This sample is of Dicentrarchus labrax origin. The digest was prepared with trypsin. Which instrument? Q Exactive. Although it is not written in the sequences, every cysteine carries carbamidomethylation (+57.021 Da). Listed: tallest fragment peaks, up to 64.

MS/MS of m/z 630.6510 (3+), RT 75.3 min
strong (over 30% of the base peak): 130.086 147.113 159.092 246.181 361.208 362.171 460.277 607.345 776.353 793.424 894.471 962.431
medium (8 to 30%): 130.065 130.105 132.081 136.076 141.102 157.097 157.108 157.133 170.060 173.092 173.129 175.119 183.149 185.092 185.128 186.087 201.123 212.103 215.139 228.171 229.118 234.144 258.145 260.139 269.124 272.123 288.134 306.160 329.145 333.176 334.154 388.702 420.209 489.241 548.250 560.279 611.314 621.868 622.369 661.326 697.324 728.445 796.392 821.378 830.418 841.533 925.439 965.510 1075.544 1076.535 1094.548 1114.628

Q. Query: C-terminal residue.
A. That is lysine (K).

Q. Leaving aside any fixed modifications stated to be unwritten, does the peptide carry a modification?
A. Modifications to report: none.

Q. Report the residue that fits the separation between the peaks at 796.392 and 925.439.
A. The two peaks differ by 129.047; this matches glutamate (E), residue mass 129.043.

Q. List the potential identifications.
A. VKDGPNGQEATWFVDVK (prob. 0.99)

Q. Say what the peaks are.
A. 147.113 is y1 | 246.181 is y2 | 361.208 is y3 | 460.277 is y4 | 607.345 is y5 | 793.424 is y6 | 894.471 is y7 | 965.510 is y8 | 1094.548 is y9 | 228.171 is b2 | 611.314 is b6 | 306.160 is b6++ | 796.392 is b8 | 925.439 is b9 | 130.086 is y1-NH3 | 388.702 is y6-NH3++ | 1076.535 is y9-H2O | 173.092 is internal AT | 186.087 is internal GQ | 212.103 is internal PN | 260.139 is internal TW-CO | 269.124 is internal GPN | 288.134 is internal TW | 329.145 is internal QEA | 334.154 is internal WF | 362.171 is internal FVD | 548.250 is internal WFVD | 159.092 is immonium W

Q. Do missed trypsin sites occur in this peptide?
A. Missed cleavages: 1; C-terminal to K2.

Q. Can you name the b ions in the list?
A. b2, b6, b8 and b9.